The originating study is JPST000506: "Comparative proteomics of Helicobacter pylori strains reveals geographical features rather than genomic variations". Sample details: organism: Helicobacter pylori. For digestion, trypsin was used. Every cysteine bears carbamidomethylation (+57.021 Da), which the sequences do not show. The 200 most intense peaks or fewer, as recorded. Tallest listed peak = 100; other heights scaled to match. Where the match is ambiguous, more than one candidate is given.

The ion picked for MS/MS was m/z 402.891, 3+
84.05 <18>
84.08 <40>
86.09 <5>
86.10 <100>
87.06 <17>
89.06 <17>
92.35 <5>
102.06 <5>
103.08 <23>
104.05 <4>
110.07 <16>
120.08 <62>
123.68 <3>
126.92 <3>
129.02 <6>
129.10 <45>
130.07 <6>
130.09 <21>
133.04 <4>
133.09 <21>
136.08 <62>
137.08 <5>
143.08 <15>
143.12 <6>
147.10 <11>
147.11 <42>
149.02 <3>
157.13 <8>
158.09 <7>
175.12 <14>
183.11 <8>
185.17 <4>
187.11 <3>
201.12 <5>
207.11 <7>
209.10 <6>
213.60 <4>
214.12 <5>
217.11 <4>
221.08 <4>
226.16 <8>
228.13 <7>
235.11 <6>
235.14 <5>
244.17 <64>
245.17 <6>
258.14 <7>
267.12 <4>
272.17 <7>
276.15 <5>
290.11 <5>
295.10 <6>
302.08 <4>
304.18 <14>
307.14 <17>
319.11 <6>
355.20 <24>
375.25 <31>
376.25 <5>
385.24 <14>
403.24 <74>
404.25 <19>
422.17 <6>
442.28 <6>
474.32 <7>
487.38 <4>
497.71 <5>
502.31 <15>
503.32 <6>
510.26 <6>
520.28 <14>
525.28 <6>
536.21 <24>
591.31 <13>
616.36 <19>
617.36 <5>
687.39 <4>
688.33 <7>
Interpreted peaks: 147.11: y1 | 244.17: y2 | 187.11: y3++ | 520.28: y4 | 591.31: y5 | 304.18: b2 | 502.31: b4 | 616.36: b5 | 687.39: b6 | 129.10: y1-H2O | 130.09: y1-NH3 | 226.16: y2-H2O | 355.20: y3-H2O | 688.33: y6-NH3 | 375.25: a3 | 474.32: a4 | 84.05: imm. E-H2O | 84.08: imm. K-NH3 | 87.06: imm. N | 102.06: imm. E | 120.08: imm. F | 245.17: y2 iso1 | 376.25: a3 iso1 | 503.32: b4 iso1 | 617.36: b5 iso1
Call: RFVVNAFEPK
Match probability: 0.99
Runners-up: none found
Elemental formula: C57H87N15O14
Matched intensity: 44%
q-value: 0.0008
Residues the ladder does not order: R1-F2